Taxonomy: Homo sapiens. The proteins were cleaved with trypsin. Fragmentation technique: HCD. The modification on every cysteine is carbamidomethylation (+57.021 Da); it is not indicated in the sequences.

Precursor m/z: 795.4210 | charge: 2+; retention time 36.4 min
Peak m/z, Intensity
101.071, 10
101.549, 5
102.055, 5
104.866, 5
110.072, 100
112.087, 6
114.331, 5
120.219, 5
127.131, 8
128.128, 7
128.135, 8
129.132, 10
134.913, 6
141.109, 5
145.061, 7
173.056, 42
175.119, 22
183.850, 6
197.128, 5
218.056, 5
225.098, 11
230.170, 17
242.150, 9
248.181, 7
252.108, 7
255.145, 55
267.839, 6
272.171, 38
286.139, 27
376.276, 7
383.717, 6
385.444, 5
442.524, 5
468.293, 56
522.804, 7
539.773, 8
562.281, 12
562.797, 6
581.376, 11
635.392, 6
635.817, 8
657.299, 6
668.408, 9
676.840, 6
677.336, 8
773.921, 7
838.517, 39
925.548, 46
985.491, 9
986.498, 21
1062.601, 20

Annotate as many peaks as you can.
y1 +R 175.12
y2 +P 272.17
y4 +PV 468.29
y5 +I 581.38
y6 +S 668.41
y8 +GL 838.52
y9 +S 925.55
y10 +H 1062.60
b1 +(carb)-E 173.06
b2 +L 286.14
y2-17 255.15
y10-18^2 522.80
a1 145.06
internal PV 197.13
internal HS 225.10
internal LQ 242.15
internal NH 252.11
imm(Q) 101.07
imm(E) 102.06
imm(H) 110.07
imm(R-17) 112.09

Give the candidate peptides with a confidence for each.
(carb)-ELQNHSGLSIPVPR (99%)

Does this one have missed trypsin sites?
None.